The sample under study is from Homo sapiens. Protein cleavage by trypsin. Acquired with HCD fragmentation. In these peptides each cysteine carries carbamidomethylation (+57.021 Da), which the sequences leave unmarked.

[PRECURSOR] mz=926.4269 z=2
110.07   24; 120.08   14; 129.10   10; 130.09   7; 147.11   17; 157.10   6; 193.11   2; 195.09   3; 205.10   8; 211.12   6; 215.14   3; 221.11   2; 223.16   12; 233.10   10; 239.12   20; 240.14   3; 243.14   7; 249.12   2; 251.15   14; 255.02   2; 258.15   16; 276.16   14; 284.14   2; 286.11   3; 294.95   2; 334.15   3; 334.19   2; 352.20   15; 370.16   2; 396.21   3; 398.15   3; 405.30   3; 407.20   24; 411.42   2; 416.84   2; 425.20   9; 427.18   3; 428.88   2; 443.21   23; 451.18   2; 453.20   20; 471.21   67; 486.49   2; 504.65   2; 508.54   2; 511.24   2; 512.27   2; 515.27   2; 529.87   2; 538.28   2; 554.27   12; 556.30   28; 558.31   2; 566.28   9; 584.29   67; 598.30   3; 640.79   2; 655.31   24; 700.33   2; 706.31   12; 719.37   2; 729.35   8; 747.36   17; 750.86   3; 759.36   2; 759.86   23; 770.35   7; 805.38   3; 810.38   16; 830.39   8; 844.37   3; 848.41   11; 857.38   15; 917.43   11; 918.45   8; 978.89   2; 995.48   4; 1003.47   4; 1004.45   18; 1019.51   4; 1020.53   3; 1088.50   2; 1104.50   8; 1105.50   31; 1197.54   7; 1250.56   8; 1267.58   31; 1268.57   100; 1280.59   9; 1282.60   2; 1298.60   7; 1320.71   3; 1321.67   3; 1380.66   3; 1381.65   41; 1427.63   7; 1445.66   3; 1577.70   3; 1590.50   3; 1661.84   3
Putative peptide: TMTHIYTFSN[Deamidated]TFMEK
Match confidence: confident
Modified residues: deamidation on N10; Elemental formula: C83H122N18O26S2; Monoisotopic mass: 1850.8219 Da; Precursor mass error: +9.4 ppm; Neutral mass: 1850.839 Da; Stretches of unproven order: T1-M2
Ion assignments: 110.07 -> imm H, 120.08 -> imm F, 129.10 -> y1-H2O, 130.09 -> y1-NH3, 147.11 -> y1, 205.10 -> a2, 211.12 -> internal TH-CO, 221.11 -> internal TH-H2O, 223.16 -> internal HI-CO, 233.10 -> b2, 239.12 -> internal TH, 249.12 -> internal TF, 251.15 -> internal HI, 258.15 -> y2-H2O, 276.16 -> y2, 334.15 -> b3, 334.19 -> internal THI-H2O, 352.20 -> internal THI, 370.16 -> internal MTH, 407.20 -> y3, 443.21 -> a4, 451.18 -> internal TFSN[Deamidated], 453.20 -> b4-H2O, 471.21 -> b4, 515.27 -> internal THIY, 554.27 -> y4, 556.30 -> a5, 566.28 -> b5-H2O, 584.29 -> b5, 640.79 -> b11-H2O^2, 655.31 -> y5, 729.35 -> b6-H2O, 747.36 -> b6, 750.86 -> y12-H2O^2, 759.86 -> y12^2, 770.35 -> y6, 810.38 -> y13^2, 830.39 -> b7-H2O, 844.37 -> b14-H2O^2, 848.41 -> b7, 857.38 -> y7, 917.43 -> parent-H2O^2, 995.48 -> b8, 1004.45 -> y8, 1105.50 -> y9, 1197.54 -> b10, 1250.56 -> y10-H2O, 1268.57 -> y10, 1298.60 -> b11, 1381.65 -> y11, 1427.63 -> b12-H2O, 1445.66 -> b12